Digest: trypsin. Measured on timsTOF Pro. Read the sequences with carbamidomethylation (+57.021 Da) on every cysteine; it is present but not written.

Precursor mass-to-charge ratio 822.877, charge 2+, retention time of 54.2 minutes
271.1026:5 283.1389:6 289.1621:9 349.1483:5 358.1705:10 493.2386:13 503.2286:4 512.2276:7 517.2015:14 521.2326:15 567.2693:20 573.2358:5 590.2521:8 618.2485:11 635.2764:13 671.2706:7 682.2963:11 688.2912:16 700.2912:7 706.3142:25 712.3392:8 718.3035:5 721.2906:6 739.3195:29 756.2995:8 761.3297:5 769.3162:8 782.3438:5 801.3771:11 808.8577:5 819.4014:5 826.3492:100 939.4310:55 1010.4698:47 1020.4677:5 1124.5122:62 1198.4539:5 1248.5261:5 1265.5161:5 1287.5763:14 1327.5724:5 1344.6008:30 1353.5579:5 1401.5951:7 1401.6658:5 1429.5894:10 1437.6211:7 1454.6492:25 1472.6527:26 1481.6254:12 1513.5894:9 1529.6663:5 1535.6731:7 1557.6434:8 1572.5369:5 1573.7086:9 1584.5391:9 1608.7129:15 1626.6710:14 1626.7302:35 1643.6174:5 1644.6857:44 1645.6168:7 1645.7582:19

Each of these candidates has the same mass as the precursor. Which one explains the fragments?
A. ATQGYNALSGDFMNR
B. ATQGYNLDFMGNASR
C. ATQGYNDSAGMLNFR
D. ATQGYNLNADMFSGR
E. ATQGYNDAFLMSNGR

Best fit: A
How many b and y ions match? 17 for A, 9 for B, 9 for C, 9 for D and 9 for E.

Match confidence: 99%
Fragment annotation: 826.3492 is y7; 1124.5122 is y10; 939.4310 is y8; 1010.4698 is y9; 1344.6008 is y12; 739.3195 is y6; 1472.6527 is y13; 1454.6492 is y13-H2O; 706.3142 is b7; 567.2693 is y4; 521.2326 is b5; 1287.5763 is y11; 635.2764 is b6; 493.2386 is a5; 682.2963 is y5; 618.2485 is b6-NH3; 358.1705 is b4; 289.1621 is y2; 1573.7086 is y14; 283.1389 is b3-H2O; 819.4014 is b8; 349.1483 is internal QGY; 1327.5724 is y12-NH3; 503.2286 is b5-H2O